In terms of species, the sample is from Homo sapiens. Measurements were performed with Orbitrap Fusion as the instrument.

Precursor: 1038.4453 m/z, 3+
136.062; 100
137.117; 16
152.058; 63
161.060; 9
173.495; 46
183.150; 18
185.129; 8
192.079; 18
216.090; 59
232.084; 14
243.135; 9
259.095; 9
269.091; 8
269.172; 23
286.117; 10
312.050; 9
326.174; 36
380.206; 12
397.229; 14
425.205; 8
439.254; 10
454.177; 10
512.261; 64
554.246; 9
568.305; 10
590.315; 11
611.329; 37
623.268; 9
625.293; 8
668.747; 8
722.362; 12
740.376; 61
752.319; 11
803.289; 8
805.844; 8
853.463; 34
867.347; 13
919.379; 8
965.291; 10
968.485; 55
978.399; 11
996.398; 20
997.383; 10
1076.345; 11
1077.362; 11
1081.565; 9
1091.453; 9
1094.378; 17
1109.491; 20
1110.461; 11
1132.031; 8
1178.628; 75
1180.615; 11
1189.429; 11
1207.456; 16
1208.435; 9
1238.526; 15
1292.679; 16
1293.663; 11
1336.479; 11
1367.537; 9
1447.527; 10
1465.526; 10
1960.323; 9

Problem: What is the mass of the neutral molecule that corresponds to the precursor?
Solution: Take the m/z, subtract 1.00728, multiply what remains by 3, and you get 3112.314 Da.

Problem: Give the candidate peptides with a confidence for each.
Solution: ER[Label:13C(6)15N(4)]EES[Phospho]EDELEEANGNNPIDIEVDQNK[Label:13C(6)15N(2)], probability 99%

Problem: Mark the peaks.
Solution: 269.172 y2+ | 397.229 y3+ | 512.261 y4+ | 611.329 y5+ | 740.376 y6+ | 853.463 y7+ | 968.485 y8+ | 1081.565 y9+ | 1178.628 y10+ | 1292.679 y11+ | 425.205 b3+ | 554.246 b4+ | 965.291 b7+ | 1094.378 b8+ | 1207.456 b9+ | 1336.479 b10+ | 668.747 b10++ | 1465.526 b11+ | 137.117 y1-H2O+ | 380.206 y3-NH3+ | 722.362 y6-H2O+ | 623.268 b5-H3PO4+ | 752.319 b6-H3PO4+ | 867.347 b7-H3PO4+ | 996.398 b8-H3PO4+ | 1076.345 b8-H2O+ | 1077.362 b8-NH3+ | 1109.491 b9-H3PO4+ | 1189.429 b9-H2O+ | 1238.526 b10-H3PO4+ | 1367.537 b11-H3PO4+ | 1447.527 b11-H2O+ | 919.379 b16-H3PO4++ | 243.135 EL internal | 259.095 EE internal | 286.117 NGN internal | 326.174 PID internal | 439.254 PIDI internal | 568.305 PIDIE internal | 1293.663 y11+ M+1

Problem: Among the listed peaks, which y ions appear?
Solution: y2, y3, y4, y5, y6, y7, y8, y9, y10 and y11.

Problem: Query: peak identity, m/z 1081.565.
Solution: m/z 1081.565 represents y9+, namely the last 9 residues (IDIEVDQNK), charge 1+.